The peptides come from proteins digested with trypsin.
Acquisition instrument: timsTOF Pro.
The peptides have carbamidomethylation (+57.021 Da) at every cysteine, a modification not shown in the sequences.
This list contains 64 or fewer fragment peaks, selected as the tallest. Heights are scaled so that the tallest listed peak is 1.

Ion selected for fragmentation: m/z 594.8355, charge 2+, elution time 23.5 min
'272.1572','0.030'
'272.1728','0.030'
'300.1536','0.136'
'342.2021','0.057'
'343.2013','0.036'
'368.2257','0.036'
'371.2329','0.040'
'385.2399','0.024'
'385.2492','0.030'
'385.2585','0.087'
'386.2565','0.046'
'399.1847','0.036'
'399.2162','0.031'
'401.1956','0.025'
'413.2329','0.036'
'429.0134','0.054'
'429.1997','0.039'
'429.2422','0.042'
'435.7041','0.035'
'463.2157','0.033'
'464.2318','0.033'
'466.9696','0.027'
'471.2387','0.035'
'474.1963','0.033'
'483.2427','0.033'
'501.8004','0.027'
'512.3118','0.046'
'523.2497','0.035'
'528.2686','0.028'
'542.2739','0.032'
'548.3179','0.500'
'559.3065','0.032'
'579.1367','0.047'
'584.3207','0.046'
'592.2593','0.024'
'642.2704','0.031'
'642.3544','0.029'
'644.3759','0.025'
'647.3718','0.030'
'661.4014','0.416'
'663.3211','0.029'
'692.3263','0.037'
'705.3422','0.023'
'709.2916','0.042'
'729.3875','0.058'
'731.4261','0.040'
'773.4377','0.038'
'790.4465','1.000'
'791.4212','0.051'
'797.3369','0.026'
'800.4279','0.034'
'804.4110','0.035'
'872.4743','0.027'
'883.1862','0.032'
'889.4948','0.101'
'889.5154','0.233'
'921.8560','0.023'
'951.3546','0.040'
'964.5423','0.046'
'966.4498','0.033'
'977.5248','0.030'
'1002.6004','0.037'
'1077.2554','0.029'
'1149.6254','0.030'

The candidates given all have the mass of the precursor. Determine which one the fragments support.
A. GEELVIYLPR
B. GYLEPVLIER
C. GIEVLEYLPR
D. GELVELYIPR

D fits best. How many b and y ions match? 9 for A, 1 for B, 9 for C and 12 for D.

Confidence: secure, 99%
Peak annotations: {"790.4465": "y6", "548.3179": "y4", "661.4014": "y5", "889.5154": "y7", "300.1536": "b3", "385.2585": "y3", "342.2021": "ELV internal", "1002.6004": "y8", "368.2257": "y3-NH3", "804.4110": "b7", "399.2162": "b4", "272.1728": "y2", "272.1572": "a3", "528.2686": "b5", "501.8004": "y8^2+", "872.4743": "y7-NH3", "644.3759": "y5-NH3"}